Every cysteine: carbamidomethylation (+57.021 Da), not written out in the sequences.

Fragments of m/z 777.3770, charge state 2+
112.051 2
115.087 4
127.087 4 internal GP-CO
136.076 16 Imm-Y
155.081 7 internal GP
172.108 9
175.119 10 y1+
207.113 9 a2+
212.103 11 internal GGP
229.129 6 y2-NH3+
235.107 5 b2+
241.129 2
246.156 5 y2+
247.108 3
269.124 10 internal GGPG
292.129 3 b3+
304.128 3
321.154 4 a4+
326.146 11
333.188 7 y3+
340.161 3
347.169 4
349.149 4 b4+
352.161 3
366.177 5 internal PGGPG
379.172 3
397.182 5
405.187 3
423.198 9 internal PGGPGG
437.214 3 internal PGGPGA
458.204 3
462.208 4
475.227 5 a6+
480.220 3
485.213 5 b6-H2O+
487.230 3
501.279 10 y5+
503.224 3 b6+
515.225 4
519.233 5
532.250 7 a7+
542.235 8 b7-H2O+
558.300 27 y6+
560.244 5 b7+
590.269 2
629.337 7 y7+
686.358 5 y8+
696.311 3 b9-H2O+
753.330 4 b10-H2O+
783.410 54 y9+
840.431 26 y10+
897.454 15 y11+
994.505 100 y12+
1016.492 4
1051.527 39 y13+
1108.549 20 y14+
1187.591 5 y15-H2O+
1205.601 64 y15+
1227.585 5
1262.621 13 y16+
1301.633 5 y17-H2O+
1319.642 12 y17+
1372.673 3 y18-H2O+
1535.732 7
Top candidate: YAGGPGGPGGPGAGPASAR
Assignment confidence: 99%
Close rivals: none
Chemical formula: C66H100N22O22
Theoretical neutral mass: 1552.7383 Da
Share of listed intensity explained: 86%
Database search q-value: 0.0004
Protein's organism: Spodoptera frugiperda
Order taken from the database: Y1-A2, P15-A16

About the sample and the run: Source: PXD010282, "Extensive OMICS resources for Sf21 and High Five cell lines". The study's record names Spodoptera frugiperda and Trichoplusia ni. The sample: strain: Sf21; material: cells; extract: tryptic peptides, high pH reversed-phase prefractionated; method: MaxQuant Andromeda peak list, HCD FTMS. enzyme=trypsin. These are deconvoluted peaks, so an ion of higher charge, the precursor included, can appear at its 1+ m/z.